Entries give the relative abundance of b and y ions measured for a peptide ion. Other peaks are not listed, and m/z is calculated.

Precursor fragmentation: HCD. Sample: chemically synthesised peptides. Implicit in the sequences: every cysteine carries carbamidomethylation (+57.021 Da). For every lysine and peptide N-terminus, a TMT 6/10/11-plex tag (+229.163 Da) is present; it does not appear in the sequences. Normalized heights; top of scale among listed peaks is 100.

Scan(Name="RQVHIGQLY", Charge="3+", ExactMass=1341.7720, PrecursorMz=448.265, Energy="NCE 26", mzs=np.array([750.457,581.356,524.814,460.785,432.274,375.732,295.165,182.081]), intensities=np.array([1,24,100,15,4,8,3,14]), ion=["b4","b8^2","b7^2","b6^2","b5^2","b4^2","y2","y1"])

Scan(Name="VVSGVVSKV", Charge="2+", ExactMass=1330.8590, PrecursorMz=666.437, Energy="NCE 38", mzs=np.array([1003.635,904.567,857.529,817.534,770.497,671.429,661.445,607.897,572.361,562.376,515.339,475.344,428.307,329.239]), intensities=np.array([38,44,10,21,26,38,31,37,21,42,22,17,50,100]), ion=["y8","y7","b7","y6","b6","b5","y4","b8^2","b4","y3","b3","y2","b2","b1"])

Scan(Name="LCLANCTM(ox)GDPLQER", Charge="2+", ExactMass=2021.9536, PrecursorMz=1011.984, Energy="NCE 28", mzs=np.array([1680.714,1407.599,1381.611,1209.563,1062.527,961.480,814.405,801.449,687.406,642.357,616.369,503.285,432.220,343.254,304.162,175.119]), intensities=np.array([1,2,14,1,5,5,2,8,10,100,8,10,1,10,1,10]), ion=["y14","y12","b10","b8","b7","b6","y7","b5","b4","y5","b3","b2","y3","b1","y2","y1"])